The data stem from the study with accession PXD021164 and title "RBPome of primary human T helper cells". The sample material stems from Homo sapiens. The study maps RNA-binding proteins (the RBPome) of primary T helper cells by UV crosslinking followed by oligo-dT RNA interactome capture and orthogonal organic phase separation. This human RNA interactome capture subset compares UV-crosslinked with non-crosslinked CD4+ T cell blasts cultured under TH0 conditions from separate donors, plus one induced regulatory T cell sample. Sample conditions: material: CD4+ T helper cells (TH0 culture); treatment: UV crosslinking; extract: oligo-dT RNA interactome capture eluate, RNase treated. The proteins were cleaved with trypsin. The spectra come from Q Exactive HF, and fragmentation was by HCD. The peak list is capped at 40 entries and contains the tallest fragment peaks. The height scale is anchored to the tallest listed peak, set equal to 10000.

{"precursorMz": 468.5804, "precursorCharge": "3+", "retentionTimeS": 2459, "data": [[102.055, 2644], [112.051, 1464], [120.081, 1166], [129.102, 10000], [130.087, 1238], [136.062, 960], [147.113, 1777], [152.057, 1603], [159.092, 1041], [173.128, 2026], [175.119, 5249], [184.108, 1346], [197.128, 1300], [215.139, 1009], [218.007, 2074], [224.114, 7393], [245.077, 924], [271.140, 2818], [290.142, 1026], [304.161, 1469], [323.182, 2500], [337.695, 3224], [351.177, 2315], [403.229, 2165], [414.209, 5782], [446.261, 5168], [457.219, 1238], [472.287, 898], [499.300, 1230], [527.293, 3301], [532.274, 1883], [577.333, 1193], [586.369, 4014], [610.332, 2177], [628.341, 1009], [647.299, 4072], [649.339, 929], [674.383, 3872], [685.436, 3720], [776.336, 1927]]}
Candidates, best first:
1) (cam)-VNWATTPSSQKK (0.40)
Measured neutral mass: 1402.719 Da
Matched peaks: 129.102 [a1] | 130.087 [y1-NH3] | 147.113 [y1] | 159.092 [immonium W] | 271.140 [b2] | 337.695 [y6^2] | 457.219 [b3] | 472.287 [y4-H2O] | 577.333 [y5] | 674.383 [y6]